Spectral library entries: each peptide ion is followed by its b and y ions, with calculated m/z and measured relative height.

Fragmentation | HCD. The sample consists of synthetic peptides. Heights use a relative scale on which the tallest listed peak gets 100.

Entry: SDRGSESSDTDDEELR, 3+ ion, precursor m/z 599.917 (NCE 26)
MZ 776.342 | h 100.0 | id y6; MZ 661.315 | h 67.3 | id y5; MZ 877.390 | h 59.8 | id y7; MZ 921.354 | h 49.9 | id b9
MZ 632.263 | h 48.5 | id b6; MZ 719.295 | h 47.5 | id b7; MZ 511.705 | h 35.8 | id b10 2+; MZ 461.181 | h 35.6 | id b9 2+
MZ 546.288 | h 32.8 | id y4; MZ 806.328 | h 30.2 | id b8; MZ 992.417 | h 27.5 | id y8; MZ 417.246 | h 23.6 | id y3
MZ 439.199 | h 16.8 | id y7 2+; MZ 288.203 | h 16.2 | id y2; MZ 175.119 | h 12.9 | id y1; MZ 360.151 | h 12.2 | id b7 2+
MZ 569.218 | h 10.7 | id b11 2+; MZ 203.066 | h 10.7 | id b2; MZ 1022.402 | h 9.4 | id b10; MZ 720.292 | h 9.1 | id y13 2+
MZ 626.732 | h 8.4 | id b12 2+; MZ 1079.449 | h 7.8 | id y9; MZ 403.667 | h 7.3 | id b8 2+; MZ 316.635 | h 6.7 | id b6 2+
MZ 1137.429 | h 3.4 | id b11; MZ 691.253 | h 2.7 | id b13 2+; MZ 583.744 | h 2.6 | id y10 2+; MZ 331.161 | h 2.5 | id y5 2+
MZ 388.675 | h 2.4 | id y6 2+; MZ 496.712 | h 2.4 | id y8 2+; MZ 359.167 | h 2.3 | id b3

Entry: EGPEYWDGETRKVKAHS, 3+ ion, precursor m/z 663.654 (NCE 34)
MZ 707.365 | h 100.0 | id y12 2+; MZ 788.897 | h 64.6 | id y13 2+; MZ 556.812 | h 49.3 | id y10 2+; MZ 614.326 | h 44.2 | id y11 2+
MZ 243.109 | h 37.6 | id y2; MZ 853.418 | h 26.1 | id y14 2+; MZ 314.146 | h 18.5 | id y3; MZ 284.124 | h 12.6 | id b3
MZ 463.780 | h 12.3 | id y8 2+; MZ 442.241 | h 10.0 | id y4; MZ 901.945 | h 5.8 | id y15 2+; MZ 1112.617 | h 5.2 | id y10
MZ 1227.644 | h 5.0 | id y11; MZ 187.071 | h 4.9 | id b2; MZ 926.553 | h 2.8 | id y8; MZ 413.167 | h 2.7 | id b4
MZ 541.309 | h 2.7 | id y5; MZ 528.301 | h 2.3 | id y9 2+; MZ 930.455 | h 2.0 | id y16 2+; MZ 576.230 | h 1.6 | id b5
MZ 669.404 | h 1.4 | id y6; MZ 106.050 | h 1.1 | id y1

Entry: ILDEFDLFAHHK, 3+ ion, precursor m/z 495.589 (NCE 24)
MZ 629.796 | h 100.0 | id y10 2+; MZ 686.338 | h 64.9 | id y11 2+; MZ 227.175 | h 20.1 | id b2; MZ 147.113 | h 12.3 | id y1
MZ 572.283 | h 11.4 | id y9 2+; MZ 492.268 | h 10.5 | id y4; MZ 639.336 | h 8.5 | id y5; MZ 284.172 | h 6.8 | id y2
MZ 752.420 | h 5.9 | id y6; MZ 1014.516 | h 4.7 | id y8

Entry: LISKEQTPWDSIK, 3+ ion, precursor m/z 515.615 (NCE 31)
MZ 745.388 | h 100.0 | id y6; MZ 659.836 | h 93.6 | id y11 2+; MZ 1103.537 | h 34.5 | id y9; MZ 373.198 | h 28.0 | id y6 2+
MZ 716.378 | h 26.1 | id y12 2+; MZ 227.175 | h 25.2 | id b2; MZ 846.436 | h 23.4 | id y7; MZ 347.229 | h 23.0 | id y3
MZ 648.335 | h 21.9 | id y5; MZ 147.113 | h 20.4 | id y1; MZ 616.320 | h 18.4 | id y10 2+; MZ 462.256 | h 17.6 | id y4
MZ 974.494 | h 13.4 | id y8; MZ 699.404 | h 6.4 | id b6; MZ 260.197 | h 5.8 | id y2; MZ 800.451 | h 4.8 | id b7
MZ 643.325 | h 2.1 | id b11 2+; MZ 350.205 | h 1.0 | id b6 2+; MZ 423.721 | h 0.9 | id y7 2+

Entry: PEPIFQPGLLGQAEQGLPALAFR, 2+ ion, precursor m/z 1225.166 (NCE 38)
MZ 227.103 | h 100.0 | id b2; MZ 1737.965 | h 86.6 | id y17; MZ 674.398 | h 55.1 | id y6; MZ 324.155 | h 49.6 | id b3
MZ 1357.722 | h 42.5 | id y13; MZ 972.562 | h 30.2 | id y9; MZ 175.119 | h 21.4 | id y1; MZ 1470.806 | h 20.4 | id y14
MZ 844.504 | h 19.0 | id y8; MZ 437.239 | h 18.8 | id b4; MZ 1172.642 | h 18.3 | id y11; MZ 393.224 | h 14.1 | id y3
MZ 584.308 | h 13.7 | id b5; MZ 506.309 | h 13.0 | id y4; MZ 1101.605 | h 12.0 | id y10; MZ 1640.912 | h 11.7 | id y16
MZ 322.187 | h 11.2 | id y2; MZ 1583.890 | h 8.5 | id y15; MZ 1866.023 | h 8.4 | id y18; MZ 1300.701 | h 6.1 | id y12
MZ 787.482 | h 5.9 | id y7; MZ 869.486 | h 4.3 | id y17 2+; MZ 577.346 | h 4.2 | id y5; MZ 712.366 | h 3.5 | id b6

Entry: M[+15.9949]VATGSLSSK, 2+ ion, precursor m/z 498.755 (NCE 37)
MZ 147.113 | h 100.0 | id y1; MZ 750.399 | h 96.7 | id y8; MZ 321.177 | h 90.7 | id y3; MZ 247.111 | h 70.4 | id b2
MZ 234.145 | h 62.5 | id y2; MZ 679.362 | h 52.7 | id y7; MZ 578.314 | h 52.1 | id y6; MZ 318.148 | h 19.2 | id b3

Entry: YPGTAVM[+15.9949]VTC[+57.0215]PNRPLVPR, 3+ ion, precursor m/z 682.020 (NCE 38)
MZ 654.864 | h 100.0 | id y11 2+; MZ 605.330 | h 92.8 | id y10 2+; MZ 581.377 | h 78.6 | id y5; MZ 175.119 | h 69.7 | id y1
MZ 272.172 | h 65.0 | id y2; MZ 554.806 | h 48.5 | id y9 2+; MZ 892.469 | h 48.0 | id y16 2+; MZ 728.382 | h 46.7 | id y12 2+
MZ 777.916 | h 34.3 | id y13 2+; MZ 474.791 | h 33.4 | id y8 2+; MZ 261.123 | h 32.2 | id b2; MZ 813.434 | h 21.5 | id y14 2+
MZ 318.145 | h 21.4 | id b3; MZ 371.240 | h 13.8 | id y3; MZ 863.958 | h 13.5 | id y15 2+; MZ 1209.652 | h 10.5 | id y10
MZ 419.193 | h 8.7 | id b4; MZ 186.124 | h 7.5 | id y3 2+; MZ 940.995 | h 7.4 | id y17 2+